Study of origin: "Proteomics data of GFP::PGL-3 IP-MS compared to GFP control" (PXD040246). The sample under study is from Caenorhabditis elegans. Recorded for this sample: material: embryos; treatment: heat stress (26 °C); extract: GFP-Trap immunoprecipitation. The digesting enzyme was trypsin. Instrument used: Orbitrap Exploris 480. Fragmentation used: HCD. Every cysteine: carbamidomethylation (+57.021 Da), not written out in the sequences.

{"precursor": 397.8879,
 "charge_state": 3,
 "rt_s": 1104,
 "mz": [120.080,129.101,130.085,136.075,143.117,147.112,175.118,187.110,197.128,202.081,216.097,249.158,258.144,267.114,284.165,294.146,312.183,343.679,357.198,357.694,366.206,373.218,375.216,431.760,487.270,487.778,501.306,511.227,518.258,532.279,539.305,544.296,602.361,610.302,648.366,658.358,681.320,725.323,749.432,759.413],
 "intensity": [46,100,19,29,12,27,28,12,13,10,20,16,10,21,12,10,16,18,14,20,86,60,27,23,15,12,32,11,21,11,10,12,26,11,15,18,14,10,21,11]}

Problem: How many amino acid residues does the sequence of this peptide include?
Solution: It contains 10 residues.

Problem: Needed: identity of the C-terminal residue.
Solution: R, that is, arginine.

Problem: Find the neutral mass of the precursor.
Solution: Neutral mass: 1190.642 Da; formula: (m/z − 1.00728) × 3.

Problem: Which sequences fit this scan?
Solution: NSQLFTKPTR
Estimated confidence: 99%
Close rivals: none

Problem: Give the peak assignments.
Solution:
ion	m/z
y1	175.118
y3	373.218
y3^2	187.110
y4	501.306
y5	602.361
y6	749.432
y6^2	375.216
y7^2	431.760
y9^2	539.305
b2	202.081
y6-18^2	366.206
y8-17^2	487.270
internal SQ	216.097
imm F	120.080